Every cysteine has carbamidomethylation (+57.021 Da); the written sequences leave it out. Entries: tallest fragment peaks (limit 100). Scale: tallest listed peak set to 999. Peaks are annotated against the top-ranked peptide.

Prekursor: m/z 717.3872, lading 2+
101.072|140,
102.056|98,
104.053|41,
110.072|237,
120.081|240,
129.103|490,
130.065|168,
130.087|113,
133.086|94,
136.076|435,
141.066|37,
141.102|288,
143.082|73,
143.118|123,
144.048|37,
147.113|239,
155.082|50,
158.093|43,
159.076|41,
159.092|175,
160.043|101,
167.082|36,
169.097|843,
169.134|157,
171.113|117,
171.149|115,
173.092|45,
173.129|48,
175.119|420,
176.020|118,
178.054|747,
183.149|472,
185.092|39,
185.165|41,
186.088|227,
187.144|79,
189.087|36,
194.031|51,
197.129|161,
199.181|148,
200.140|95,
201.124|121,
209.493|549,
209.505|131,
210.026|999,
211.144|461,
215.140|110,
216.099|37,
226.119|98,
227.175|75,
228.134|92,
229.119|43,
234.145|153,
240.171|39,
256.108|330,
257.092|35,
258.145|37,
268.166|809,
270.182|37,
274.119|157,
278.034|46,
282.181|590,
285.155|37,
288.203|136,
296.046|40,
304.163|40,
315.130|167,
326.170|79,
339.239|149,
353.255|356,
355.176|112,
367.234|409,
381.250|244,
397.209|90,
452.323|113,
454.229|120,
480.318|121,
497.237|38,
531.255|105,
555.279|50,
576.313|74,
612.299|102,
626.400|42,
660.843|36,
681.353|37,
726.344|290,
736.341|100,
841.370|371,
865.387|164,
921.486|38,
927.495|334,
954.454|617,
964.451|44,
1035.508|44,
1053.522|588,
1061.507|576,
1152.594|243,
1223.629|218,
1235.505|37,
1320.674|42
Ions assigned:
268.166: internal-PAV
954.454: y9
282.181: b3
1053.522: y10
129.103: y1-H2O
183.149: a2
211.144: b2
136.076: Imm-Y
367.234: internal-PAVV
841.370: y8
353.255: a4
726.344: y7
381.250: b4
1152.594: y11
147.113: y1
1223.629: y12
234.145: y2
480.318: b5
454.229: y4
452.323: a5
130.087: y1-NH3
612.299: y6
397.209: y3
555.279: y5
1035.508: y10-H2O
1320.674: y13
270.182: internal-AVV
216.099: internal-GTG
660.843: y13(2+)
Assignment: LPAVVIDNGTGYSK
Posterior probability: 0.99
Mods: none
Error: +2.5 ppm
Intensity explained: 42%
Bonds covered: 13 of 13
Precursor neutral mass: 1432.760 Da
Residues the ladder does not order: none

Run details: The sample was sourced from Macrostomum lignano. Conditions of this sample: strain: DV1; material: tail tissue; extract: deglycosylated. Proteins were proteolysed with trypsin. The peptide ions were fragmented by HCD; the mass spectrometer was Q Exactive.